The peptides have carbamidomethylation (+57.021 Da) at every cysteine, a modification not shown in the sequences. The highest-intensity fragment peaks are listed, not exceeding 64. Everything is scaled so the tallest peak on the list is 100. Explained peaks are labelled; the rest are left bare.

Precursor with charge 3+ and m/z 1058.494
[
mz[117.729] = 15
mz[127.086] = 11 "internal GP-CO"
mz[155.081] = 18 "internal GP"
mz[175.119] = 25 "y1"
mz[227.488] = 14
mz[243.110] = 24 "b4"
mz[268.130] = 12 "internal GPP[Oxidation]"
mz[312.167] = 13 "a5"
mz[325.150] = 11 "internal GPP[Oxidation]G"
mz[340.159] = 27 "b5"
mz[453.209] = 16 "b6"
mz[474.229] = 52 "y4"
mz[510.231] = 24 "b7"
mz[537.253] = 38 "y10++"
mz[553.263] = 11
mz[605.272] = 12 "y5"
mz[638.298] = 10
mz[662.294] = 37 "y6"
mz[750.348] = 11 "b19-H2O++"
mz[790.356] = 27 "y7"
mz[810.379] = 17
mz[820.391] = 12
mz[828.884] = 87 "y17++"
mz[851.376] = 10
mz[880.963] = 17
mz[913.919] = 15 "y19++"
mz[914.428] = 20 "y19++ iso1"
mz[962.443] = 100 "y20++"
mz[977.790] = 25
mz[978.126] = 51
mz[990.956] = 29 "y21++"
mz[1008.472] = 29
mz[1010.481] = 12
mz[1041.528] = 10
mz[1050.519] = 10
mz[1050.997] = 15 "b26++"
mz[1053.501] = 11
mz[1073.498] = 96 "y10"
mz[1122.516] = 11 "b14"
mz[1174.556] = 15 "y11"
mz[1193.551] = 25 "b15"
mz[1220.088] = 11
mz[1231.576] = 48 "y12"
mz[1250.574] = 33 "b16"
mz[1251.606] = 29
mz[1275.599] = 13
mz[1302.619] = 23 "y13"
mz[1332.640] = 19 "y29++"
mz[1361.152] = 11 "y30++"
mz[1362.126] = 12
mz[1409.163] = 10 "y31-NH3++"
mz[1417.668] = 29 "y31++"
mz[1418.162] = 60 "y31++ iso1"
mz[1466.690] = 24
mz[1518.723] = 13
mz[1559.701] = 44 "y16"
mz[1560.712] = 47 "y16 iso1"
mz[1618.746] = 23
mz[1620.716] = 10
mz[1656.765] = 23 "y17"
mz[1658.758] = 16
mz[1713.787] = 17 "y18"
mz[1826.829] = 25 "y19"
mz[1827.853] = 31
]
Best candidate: GGAGPP[Oxidation]GP[Oxidation]EGGKGAAGPP[Oxidation]GPP[Oxidation]GSAGTP[Oxidation]GLQGMP[Oxidation]GER
Estimated confidence: 70%
Neutral mass: 3172.460 Da

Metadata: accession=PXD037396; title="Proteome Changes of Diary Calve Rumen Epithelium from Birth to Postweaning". Biological source: Bos taurus. enzyme=trypsin. Spectra were recorded on Q Exactive HF using HCD fragmentation.